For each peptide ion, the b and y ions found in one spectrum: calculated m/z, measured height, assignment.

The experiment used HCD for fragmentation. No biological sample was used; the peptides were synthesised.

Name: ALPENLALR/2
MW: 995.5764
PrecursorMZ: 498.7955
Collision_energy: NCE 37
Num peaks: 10
175.119 444 y1
185.128 144 b2
288.203 111 y2
359.240 199 y3
406.735 474 y7 2+
472.324 155 y4
525.267 60 b5
586.367 970 y5
715.410 937 y6
812.462 999 y7

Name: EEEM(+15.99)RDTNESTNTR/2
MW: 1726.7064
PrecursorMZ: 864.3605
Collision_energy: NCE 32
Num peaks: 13
175.119 537 y1
491.257 139 y4
578.289 769 y5
597.279 117 y10 2+
670.797 876 y11 2+
707.332 171 y6
735.318 419 y12 2+
799.839 343 y13 2+
806.299 336 b6
821.375 187 y7
922.422 999 y8
1037.449 839 y9
1150.432 346 b9

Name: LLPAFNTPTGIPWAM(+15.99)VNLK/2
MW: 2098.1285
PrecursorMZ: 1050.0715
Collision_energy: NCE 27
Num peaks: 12
147.113 70 y1
542.334 95 b5
656.377 114 b6
691.381 145 y6
757.424 126 b7
936.987 950 y17 2+
974.513 999 y8
1125.630 102 b11
1342.719 928 y12
1443.766 175 y13
1557.809 177 y14
1704.878 109 y15

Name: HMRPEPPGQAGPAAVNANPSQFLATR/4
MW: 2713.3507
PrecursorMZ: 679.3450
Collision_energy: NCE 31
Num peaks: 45
175.119 64 y1
269.107 40 b2
276.167 62 y2
326.155 22 b5 2+
347.204 145 y3
367.847 29 b10 3+
374.682 65 b6 2+
386.854 86 b11 3+
419.205 114 b12 3+
423.208 18 b7 2+
425.208 53 b3
442.884 166 b13 3+
460.253 374 y8 2+
466.563 170 b14 3+
499.586 32 b15 3+
515.748 177 b9 2+
517.275 47 y9 2+
537.600 13 b16 3+
551.267 188 b10 2+
561.279 233 b17 3+
579.777 600 b11 2+
599.293 8 b18 3+
607.356 204 y5
628.304 77 b12 2+
631.644 8 b19 3+
651.303 147 b5
659.349 16 y12 2+
663.822 685 b13 2+
699.341 999 b14 2+
735.415 222 y6
748.356 31 b6
748.875 337 b15 2+
805.896 204 b16 2+
822.447 192 y7
841.415 161 b17 2+
847.420 12 b25 3+
898.436 130 b18 2+
919.500 831 y8
990.479 11 b20 2+
1030.489 32 b9
1033.542 163 y9
1101.526 43 b10
1104.580 65 y10
1158.547 57 b11
1218.623 58 y11

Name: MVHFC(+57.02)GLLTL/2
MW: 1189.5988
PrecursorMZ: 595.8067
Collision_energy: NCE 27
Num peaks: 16
132.102 208 y1
231.116 15 b2
233.150 988 y2
346.234 54 y3
366.651 9 b6 2+
368.175 104 b3
423.193 89 b7 2+
479.736 74 b8 2+
515.244 70 b4
530.259 373 b9 2+
675.274 70 b5
732.296 122 b6
823.438 4 y7
845.380 877 b7
958.464 999 b8
1059.511 175 b9

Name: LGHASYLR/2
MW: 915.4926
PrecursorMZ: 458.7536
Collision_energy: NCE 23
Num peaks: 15
171.113 12 b2
175.119 28 y1
288.203 9 y2
308.172 179 b3
373.701 999 y6 2+
379.209 78 b4
402.212 342 y7 2+
451.266 29 y3
466.241 15 b5
538.298 168 y4
609.336 309 y5
629.304 7 b6
742.388 18 b7
746.394 28 y6
803.416 26 y7

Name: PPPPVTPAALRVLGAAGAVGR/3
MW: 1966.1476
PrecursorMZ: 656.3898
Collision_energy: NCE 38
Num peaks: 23
175.119 86 y1
195.113 192 b2
232.140 13 y2
292.166 8 b3
331.209 7 y3
459.267 27 y5
488.287 10 b5
530.305 21 y6
570.354 11 y12 2+
601.342 19 y7
605.873 23 y13 2+
641.391 40 y14 2+
658.363 65 y8
689.917 573 y15 2+
719.432 27 b15 2+
740.441 378 y16 2+
771.447 64 y9
789.976 218 y17 2+
828.461 9 b9
838.502 996 y18 2+
870.516 65 y10
887.028 999 y19 2+
935.555 139 y20 2+